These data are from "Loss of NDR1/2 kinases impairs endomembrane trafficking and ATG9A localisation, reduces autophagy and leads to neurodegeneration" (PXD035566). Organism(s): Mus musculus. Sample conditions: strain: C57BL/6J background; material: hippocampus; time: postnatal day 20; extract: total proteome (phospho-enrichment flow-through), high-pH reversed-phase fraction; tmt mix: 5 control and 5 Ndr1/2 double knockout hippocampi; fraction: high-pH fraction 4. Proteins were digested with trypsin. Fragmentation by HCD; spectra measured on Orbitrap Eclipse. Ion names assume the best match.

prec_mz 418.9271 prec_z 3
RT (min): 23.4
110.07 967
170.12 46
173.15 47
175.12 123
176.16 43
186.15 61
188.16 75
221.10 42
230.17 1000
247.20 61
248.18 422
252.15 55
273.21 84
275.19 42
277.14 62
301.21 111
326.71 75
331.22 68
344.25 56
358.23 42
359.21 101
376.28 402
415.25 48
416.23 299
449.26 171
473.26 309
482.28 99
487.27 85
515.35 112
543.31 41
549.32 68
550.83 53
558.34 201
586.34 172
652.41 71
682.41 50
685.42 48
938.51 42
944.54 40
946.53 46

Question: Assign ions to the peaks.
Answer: y1 +K[TMT6plex] at 376.28; b1 +[TMT6plex]-A at 301.21; b2 +D at 416.23; b3 +G at 473.26; b4 +I at 586.34; y2-NH3 at 515.35; y3-NH3 at 652.41; y3-NH3²⁺ at 326.71; a1 at 273.21; a4 at 558.34; imm H at 110.07; intact tag at 230.17

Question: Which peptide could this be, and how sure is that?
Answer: {"[TMT6plex]-ADGIHRK[TMT6plex]": "98%"}

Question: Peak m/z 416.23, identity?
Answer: The peak at m/z 416.23 is assigned to b2, which represents the first 2 residues (AD), charge 1+.

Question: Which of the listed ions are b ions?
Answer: b1, b2, b3 and b4.